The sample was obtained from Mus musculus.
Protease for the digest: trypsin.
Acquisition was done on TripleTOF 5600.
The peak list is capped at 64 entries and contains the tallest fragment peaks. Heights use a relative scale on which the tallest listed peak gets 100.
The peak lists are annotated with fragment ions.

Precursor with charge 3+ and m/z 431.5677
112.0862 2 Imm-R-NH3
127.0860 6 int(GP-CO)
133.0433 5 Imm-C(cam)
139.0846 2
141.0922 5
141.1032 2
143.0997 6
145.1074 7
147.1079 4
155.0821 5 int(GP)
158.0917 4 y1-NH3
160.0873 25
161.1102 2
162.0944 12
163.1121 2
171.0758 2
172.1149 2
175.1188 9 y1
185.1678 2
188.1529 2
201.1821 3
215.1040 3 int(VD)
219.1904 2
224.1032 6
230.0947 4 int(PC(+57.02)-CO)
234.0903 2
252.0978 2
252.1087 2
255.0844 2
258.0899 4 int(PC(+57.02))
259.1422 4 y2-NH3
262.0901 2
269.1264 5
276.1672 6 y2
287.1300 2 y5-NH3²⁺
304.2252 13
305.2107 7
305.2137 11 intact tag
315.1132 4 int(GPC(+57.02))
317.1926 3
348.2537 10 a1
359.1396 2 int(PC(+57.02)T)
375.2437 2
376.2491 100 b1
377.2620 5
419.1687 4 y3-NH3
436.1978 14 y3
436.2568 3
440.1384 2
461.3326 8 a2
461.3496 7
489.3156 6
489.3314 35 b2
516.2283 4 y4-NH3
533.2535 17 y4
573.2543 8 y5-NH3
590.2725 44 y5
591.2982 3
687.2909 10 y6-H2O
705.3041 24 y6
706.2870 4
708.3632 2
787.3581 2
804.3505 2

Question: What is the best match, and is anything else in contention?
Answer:
1) (+304.21)-ALVDGPC(+57.02)TR	99%

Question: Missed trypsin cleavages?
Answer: None.

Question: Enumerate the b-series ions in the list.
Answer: b1 and b2.

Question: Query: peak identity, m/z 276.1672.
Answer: You are looking at y2 at m/z 276.1672, which corresponds to the last 2 residues (TR), charge 1+.